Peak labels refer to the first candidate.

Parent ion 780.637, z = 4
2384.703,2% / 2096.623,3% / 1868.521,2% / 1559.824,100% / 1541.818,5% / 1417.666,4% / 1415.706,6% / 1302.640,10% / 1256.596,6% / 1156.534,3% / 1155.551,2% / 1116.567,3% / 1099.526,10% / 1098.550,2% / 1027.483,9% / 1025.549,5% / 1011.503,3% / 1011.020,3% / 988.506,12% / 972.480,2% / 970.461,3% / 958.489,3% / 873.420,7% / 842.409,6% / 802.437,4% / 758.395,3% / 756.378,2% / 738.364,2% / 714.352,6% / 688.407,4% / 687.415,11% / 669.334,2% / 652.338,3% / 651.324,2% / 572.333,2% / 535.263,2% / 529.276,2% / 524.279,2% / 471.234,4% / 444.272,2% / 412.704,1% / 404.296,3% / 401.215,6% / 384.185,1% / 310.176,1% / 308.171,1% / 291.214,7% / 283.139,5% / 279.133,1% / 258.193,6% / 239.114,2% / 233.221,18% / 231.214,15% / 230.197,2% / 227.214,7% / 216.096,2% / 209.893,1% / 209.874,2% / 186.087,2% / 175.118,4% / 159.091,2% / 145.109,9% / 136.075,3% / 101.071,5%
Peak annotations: 175.118: y(1) +R, 401.215: y(3) +PE, 529.276: y(4) +Q, 714.352: y(6) +GQ, 842.409: y(7) +Q, 970.461: y(8) +Q, 1027.483: y(9) +G, 1155.551: y(10) +Q, 1256.596: y(11) +T, 1011.020: y(18) 2+, 308.171: b(1) +[+144.1021]-Y, 471.234: b(2) +Y, 669.334: b(4) +PT, 756.378: b(5) +S, 1099.526: b(8) +SQQ, 384.185: y(3)-NH3, 412.704: y(7)-H2O 2+, 651.324: b(4)-H2O, 738.364: b(5)-H2O, 283.139: internal QPG, 524.279: internal PGQLQ, 652.338: internal PGQLQQ, 101.071: Q immonium, 136.075: Y immonium, 145.109: tag ion
What it could be:
* [+144.1021]-YYPTSSQQPGQLQQLTQGQQGQQPER (prob. 99%)
Modifications: an iTRAQ 4-plex tag on the N-terminus
Molecular formula: C130[13C]3H207N40[15N]O46
Calculated monoisotopic mass: 3118.5190 Da
Share of listed intensity explained: 28%
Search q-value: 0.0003
Precursor neutral mass: 3118.519 Da
Order not shown by the fragments: P3-T4, S6-Q8, P9-L15, G21-Q22, P24-E25

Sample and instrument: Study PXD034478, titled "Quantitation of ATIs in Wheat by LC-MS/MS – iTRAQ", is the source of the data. The study covers Triticum aestivum and Triticum turgidum subsp. durum. Conditions of this sample: material: wholemeal flour (grain); extract: total extractable protein (50% 1-propanol, Tris-HCl, DTT), tryptic peptides; itraq mix: control cultivar (114, 116) and ATI-silenced line (115, 117). Proteins were cut into peptides with trypsin. The instrument in this experiment was Q Exactive HF.